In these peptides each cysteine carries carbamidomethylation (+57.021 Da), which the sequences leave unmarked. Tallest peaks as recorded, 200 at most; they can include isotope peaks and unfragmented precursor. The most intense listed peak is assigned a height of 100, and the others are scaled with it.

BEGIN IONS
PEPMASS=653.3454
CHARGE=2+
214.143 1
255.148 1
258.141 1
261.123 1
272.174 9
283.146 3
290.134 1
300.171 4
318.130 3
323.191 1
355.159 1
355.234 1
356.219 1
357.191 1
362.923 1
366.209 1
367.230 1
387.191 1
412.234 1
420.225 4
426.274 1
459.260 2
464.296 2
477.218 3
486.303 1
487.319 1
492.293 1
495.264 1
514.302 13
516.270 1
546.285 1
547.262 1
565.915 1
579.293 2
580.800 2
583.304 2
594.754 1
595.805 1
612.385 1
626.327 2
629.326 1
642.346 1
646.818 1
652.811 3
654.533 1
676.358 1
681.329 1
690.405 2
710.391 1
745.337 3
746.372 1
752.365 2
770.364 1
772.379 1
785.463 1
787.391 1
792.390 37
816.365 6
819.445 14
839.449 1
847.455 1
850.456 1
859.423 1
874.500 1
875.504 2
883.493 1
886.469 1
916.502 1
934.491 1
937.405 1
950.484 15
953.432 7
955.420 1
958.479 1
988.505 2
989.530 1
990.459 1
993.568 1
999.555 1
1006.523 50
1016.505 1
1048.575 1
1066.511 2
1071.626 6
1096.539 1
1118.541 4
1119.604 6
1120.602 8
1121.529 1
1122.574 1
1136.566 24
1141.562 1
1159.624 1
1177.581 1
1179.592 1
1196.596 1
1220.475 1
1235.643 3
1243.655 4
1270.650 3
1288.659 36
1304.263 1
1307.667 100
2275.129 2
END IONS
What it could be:
- WLK(hib)DGTVLCK - good, 90%
Mods: hydroxyisobutyrylation on K3
Molecular formula: C59H96N14O17S
Monoisotopic mass: 1304.6799 Da
Mass error: -2.8 ppm
Matched intensity: 31%
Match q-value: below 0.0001
Taxon: Mus musculus
Measured neutral mass: 1304.676 Da
Residues whose order the peaks leave open: G5-T6, C9-K10
Assignments:
| m/z | ion |
|---|---|
| 272.174 | a2 |
| 300.171 | b2 |
| 420.225 | y3 |
| 486.303 | a3 |
| 514.302 | b3 |
| 629.326 | b4 |
| 770.364 | b6-NH3 |
| 787.391 | b6 |
| 792.390 | y7 |
| 886.469 | b7 |
| 988.505 | y8-H2O |
| 999.555 | b8 |
| 1006.523 | y8 |
| 1119.604 | y9 |
| 1120.602 | y9 iso1 |
| 1141.562 | b9-H2O |

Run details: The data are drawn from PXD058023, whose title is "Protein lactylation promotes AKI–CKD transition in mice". The sample derives from Mus musculus. Conditions of this sample: material: kidney. Protein cleavage by trypsin. Analysis was carried out on timsTOF Pro. Fragment peaks have been charge-reduced to 1+ wherever their charge could be determined.